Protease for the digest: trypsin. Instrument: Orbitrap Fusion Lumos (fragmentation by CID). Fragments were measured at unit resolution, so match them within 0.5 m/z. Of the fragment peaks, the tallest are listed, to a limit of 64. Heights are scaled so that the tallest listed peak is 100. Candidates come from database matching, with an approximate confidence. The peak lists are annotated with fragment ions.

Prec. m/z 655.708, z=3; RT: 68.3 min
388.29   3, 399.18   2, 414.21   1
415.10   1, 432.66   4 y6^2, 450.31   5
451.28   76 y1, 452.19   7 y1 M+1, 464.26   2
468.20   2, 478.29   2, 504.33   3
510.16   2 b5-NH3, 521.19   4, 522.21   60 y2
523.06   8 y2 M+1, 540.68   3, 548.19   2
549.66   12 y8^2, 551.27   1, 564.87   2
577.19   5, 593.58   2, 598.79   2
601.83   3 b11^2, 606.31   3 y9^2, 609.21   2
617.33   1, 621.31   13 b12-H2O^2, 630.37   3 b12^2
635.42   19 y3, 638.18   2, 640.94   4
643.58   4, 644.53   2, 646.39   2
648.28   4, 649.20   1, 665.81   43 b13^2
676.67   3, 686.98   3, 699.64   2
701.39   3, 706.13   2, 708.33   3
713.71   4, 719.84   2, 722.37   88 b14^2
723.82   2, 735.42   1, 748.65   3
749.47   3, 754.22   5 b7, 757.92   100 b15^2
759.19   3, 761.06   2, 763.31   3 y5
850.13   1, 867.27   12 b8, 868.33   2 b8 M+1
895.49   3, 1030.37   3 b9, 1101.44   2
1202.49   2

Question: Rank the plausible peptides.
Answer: GQNVQQVIYATGALAK[TMTpro]
Match confidence: 99%
Alternative assignments: -

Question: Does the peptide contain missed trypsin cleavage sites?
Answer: No site was missed.

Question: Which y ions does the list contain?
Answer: y1, y2, y3, y5, y6, y8 and y9.